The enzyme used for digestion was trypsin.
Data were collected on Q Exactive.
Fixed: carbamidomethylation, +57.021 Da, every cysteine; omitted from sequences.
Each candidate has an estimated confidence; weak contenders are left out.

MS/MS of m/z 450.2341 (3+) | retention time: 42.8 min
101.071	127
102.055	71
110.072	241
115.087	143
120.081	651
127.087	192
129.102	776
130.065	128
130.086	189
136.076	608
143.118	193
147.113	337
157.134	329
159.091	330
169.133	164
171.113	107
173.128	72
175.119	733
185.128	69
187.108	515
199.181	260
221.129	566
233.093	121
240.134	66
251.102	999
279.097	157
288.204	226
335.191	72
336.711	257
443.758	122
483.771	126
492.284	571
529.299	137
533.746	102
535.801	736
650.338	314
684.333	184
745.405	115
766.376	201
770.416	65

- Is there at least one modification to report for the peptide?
  No, none.

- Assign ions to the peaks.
  y1 175.119 | y2 288.204 | y5++ 336.711 | y7++ 443.758 | y8++ 492.284 | y9++ 535.801 | b2 279.097 | y6-NH3 770.416 | y8-NH3++ 483.771 | a2 251.102 | imm E 102.055 | imm Y 136.076

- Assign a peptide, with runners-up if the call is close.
  DYSPVDREVLR
Chance of being right: 0.99

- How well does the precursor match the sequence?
  The deviation from the calculated m/z of 450.2334 is +1.6 ppm.

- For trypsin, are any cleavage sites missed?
  It contains 1, located after R7.